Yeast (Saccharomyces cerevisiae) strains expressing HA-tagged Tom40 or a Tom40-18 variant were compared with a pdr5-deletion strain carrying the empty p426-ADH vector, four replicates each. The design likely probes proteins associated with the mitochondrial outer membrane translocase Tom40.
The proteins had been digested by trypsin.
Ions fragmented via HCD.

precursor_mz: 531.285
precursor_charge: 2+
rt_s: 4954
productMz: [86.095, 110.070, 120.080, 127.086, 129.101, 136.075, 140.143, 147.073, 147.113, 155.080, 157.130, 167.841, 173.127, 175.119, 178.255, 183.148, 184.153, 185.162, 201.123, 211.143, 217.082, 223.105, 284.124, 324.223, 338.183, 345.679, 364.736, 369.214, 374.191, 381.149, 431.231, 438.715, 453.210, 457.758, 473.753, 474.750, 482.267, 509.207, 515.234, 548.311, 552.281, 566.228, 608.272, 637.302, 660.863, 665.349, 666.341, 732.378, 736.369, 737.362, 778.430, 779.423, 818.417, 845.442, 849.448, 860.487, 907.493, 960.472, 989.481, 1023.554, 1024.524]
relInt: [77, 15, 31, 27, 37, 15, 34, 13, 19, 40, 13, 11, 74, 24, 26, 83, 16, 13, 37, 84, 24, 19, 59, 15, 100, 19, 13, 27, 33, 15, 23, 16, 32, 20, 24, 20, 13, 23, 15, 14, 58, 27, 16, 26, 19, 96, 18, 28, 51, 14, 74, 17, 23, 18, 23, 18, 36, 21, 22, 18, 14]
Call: GPELLVDYR (prob. 99%)
Modifications: none
Monoisotopic mass: 1060.5553 Da
Cleavages seen: 7 of 8
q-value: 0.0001
Residues the ladder does not order: G1-P2
Peak annotations: y1 (175.119), y2 (338.183), y3 (453.210), y4 (552.281), y5 (665.349), y7 (907.493), b2 (155.080), b3 (284.124), a2 (127.086), L/I immonium (86.095), Y immonium (136.075)